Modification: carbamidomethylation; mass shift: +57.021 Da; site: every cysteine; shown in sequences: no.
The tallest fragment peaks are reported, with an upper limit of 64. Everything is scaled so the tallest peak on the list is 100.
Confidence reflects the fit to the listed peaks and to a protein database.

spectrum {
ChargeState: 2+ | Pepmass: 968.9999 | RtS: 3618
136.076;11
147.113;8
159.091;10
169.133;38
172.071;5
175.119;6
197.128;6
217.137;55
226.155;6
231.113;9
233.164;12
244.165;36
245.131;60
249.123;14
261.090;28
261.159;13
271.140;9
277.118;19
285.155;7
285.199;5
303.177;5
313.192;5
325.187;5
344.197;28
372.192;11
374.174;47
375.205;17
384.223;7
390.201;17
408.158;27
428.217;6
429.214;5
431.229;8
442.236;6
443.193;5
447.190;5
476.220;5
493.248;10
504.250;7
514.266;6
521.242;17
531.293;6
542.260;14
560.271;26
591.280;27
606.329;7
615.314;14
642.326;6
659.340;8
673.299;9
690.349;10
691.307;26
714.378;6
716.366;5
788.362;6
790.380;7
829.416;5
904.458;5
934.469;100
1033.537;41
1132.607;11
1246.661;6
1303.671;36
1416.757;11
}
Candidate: LMEFLGNVVPFVSEMPK (near certain)
Precursor error: +0.7 ppm
Intensity explained: 83%
Bonds covered: 13 of 16
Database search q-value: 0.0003
Order not fixed by the main ion series: L1-M2, G6-N7, P10-F11
Peak labels: {"y1": 147.113, "y2": 244.165, "y3": 375.205, "y4": 504.250, "y5": 591.280, "y6": 690.349, "y8": 934.469, "y9": 1033.537, "y10": 1132.607, "y12": 1303.671, "y13": 1416.757, "b2": 245.131, "b3": 374.174, "b4": 521.242, "b8": 904.458, "y2-H2O": 226.155, "y11-NH3++": 615.314, "b7-NH3": 788.362, "a2": 217.137, "a4": 493.248, "internal-VP-CO": 169.133, "internal-GN": 172.071, "internal-VP": 197.128, "internal-FL-CO": 233.164, "internal-EF-CO": 249.123, "internal-ME": 261.090, "internal-FL": 261.159, "internal-GNV": 271.140, "internal-EF": 277.118, "internal-LGN": 285.155, "internal-VPF": 344.197, "internal-EFL-H2O": 372.192, "internal-LGNV": 384.223, "internal-EFL": 390.201, "internal-MEF": 408.158, "internal-PFVS": 431.229, "internal-VSEM": 447.190, "internal-PFVSE": 560.271, "internal-PFVSEM": 691.307}

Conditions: The peptides come from proteins digested with trypsin. Fragmentation: HCD; instrument: Q Exactive.